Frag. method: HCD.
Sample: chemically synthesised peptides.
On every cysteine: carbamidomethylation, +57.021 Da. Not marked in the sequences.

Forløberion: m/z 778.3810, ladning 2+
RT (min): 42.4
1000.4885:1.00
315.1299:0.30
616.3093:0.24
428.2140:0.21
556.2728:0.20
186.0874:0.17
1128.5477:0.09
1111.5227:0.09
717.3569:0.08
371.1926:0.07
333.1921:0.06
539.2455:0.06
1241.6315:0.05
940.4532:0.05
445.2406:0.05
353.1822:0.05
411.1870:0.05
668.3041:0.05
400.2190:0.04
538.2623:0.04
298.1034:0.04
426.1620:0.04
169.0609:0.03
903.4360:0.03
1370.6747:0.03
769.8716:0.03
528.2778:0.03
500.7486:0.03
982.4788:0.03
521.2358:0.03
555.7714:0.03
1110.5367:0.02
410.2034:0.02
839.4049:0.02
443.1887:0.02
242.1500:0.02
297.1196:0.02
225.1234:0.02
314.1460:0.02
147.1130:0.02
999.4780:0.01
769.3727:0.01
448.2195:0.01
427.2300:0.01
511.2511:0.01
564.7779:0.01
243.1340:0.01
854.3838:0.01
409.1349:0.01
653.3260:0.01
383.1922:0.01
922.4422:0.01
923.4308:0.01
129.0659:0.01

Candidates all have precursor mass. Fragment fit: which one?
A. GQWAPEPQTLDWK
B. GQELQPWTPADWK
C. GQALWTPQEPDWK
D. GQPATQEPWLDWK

Choice B, GQELQPWTPADWK. b and y ion matches: 5 for A, 19 for B, 7 for C and 5 for D.

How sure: 0.99
Peak assignments: 147.11 (y1), 169.06 (b2-NH3), 186.09 (b2), 225.12 (internal EL-H2O), 242.15 (internal LQ), 243.13 (internal EL), 297.12 (b3-H2O), 298.10 (b3-NH3), 315.13 (b3), 333.19 (y2), 353.18 (internal QEL-H2O), 371.19 (internal QEL), 400.22 (a4), 410.20 (b4-H2O), 411.19 (b4-NH3), 428.21 (b4), 448.22 (y3), 500.75 (y8++), 528.28 (a5), 538.26 (b5-H2O), 539.25 (b5-NH3), 555.77 (y9-H2O++), 556.27 (b5), 564.78 (y9++), 616.31 (y5), 653.33 (b6), 668.30 (internal PWTPAD), 717.36 (y6), 769.37 (prec-H2O++), 769.87 (prec-NH3++), 839.40 (b7), 903.44 (y7), 922.44 (b8-H2O), 923.43 (b8-NH3), 940.45 (b8), 982.48 (y8-H2O), 1000.49 (y8), 1110.54 (y9-H2O), 1111.52 (y9-NH3), 1128.55 (y9), 1241.63 (y10), 1370.67 (y11)